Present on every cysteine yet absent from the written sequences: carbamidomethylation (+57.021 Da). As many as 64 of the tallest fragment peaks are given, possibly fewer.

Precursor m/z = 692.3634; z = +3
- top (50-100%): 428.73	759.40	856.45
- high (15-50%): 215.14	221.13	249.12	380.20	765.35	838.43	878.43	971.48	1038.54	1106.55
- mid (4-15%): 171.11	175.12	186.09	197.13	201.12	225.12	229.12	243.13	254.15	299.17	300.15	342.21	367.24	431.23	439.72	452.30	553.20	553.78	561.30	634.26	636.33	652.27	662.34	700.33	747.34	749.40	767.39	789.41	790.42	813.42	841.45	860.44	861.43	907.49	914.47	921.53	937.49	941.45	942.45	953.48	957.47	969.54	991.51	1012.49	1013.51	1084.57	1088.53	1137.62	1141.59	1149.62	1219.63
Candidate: EGNHDVLILDLPPTGESIR
Reliability: confident
Runners-up: -
Mods: none
Calculated mass: 2074.0695 Da
Cleavages seen: 11 of 18
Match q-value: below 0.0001
Protein: Putative arsenical pump-driving ATPase 1 (arsA1, O66908)
Residues: 128-146
Stretches of unproven order: E1-D5, G15-I18
Assignments:
* 428.73 = y_8(2+)
* 856.45 = y_8
* 759.40 = y_7
* 1106.55 = b_10
* 765.35 = b_7
* 878.43 = b_8
* 838.43 = y_8-H2O
* 380.20 = y_7(2+)
* 201.12 = SI internal
* 652.27 = b_6
* 662.34 = y_6
* 1219.63 = b_11
* 1084.57 = y_10
* 747.34 = b_7-H2O
* 229.12 = LD internal
* 1088.53 = b_10-H2O
* 175.12 = y_1
* 991.51 = b_9
* 561.30 = y_5
* 553.78 = b_10(2+)
* 969.54 = y_9
* 439.72 = b_8(2+)
* 553.20 = b_5
* 749.40 = b_14-NH3(2+)
* 634.26 = b_6-H2O

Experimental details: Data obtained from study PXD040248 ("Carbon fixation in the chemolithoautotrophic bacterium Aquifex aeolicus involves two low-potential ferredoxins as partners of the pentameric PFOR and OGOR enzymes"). Organism: Aquifex aeolicus. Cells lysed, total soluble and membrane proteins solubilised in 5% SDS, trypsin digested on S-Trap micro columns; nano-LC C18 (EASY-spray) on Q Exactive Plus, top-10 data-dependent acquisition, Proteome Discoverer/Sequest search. Cleavage enzyme: trypsin. Tandem mass spectra were obtained by HCD.